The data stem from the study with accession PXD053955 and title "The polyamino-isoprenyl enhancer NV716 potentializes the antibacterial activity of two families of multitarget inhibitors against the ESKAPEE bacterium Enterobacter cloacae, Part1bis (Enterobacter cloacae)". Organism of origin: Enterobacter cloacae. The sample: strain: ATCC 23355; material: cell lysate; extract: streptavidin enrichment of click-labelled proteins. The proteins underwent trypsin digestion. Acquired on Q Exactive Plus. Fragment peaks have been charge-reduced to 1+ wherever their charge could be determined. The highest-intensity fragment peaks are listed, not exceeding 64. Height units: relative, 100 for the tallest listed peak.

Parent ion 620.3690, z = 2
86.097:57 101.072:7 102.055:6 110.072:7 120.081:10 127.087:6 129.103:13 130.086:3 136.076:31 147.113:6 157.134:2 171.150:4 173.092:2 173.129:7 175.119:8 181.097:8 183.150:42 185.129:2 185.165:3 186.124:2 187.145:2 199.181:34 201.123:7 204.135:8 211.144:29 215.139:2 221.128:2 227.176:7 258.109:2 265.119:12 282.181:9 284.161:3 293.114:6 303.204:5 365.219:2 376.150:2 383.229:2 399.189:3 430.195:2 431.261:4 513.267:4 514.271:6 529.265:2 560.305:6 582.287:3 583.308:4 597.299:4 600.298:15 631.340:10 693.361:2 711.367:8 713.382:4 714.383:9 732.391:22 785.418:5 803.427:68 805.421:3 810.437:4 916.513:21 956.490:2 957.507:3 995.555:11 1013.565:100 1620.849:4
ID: LIPLATAEQVGK
Probability correct: 0.99
Formula: C56H98N14O17
Calculated monoisotopic mass: 1238.7234 Da
Source protein: Glucosamine-6-phosphate deaminase (nagB, A0A7H8UJ96)
Organism: Enterobacter cloacae
Precursor neutral mass: 1238.723 Da
Stretches of unproven order: none
Identified fragments: y10 1013.565 | y8 803.427 | imm. L/I 86.097 | int(IP-CO) 183.150 | a2 199.181 | int(IP) 211.144 | y7 732.391 | y9 916.513 | y1-H2O 129.103 | y10-H2O 995.555 | y6 631.340 | y7-H2O 714.383 | int(PLA) 282.181 | y2 204.135 | imm. Q 101.072 | b2 227.176 | y5 560.305 | imm. E 102.055 | y1 147.113 | y3 303.204 | y8-H2O 785.418 | y4 431.261 | int(PLATAE) 583.308 | y1-NH3 130.086 | int(PLAT) 383.229 | int(AT) 173.092 | int(EQ) 258.109 | int(LA-CO) 157.134 | int(LA) 185.129 | y2-H2O 186.124 | int(TAEQ) 430.195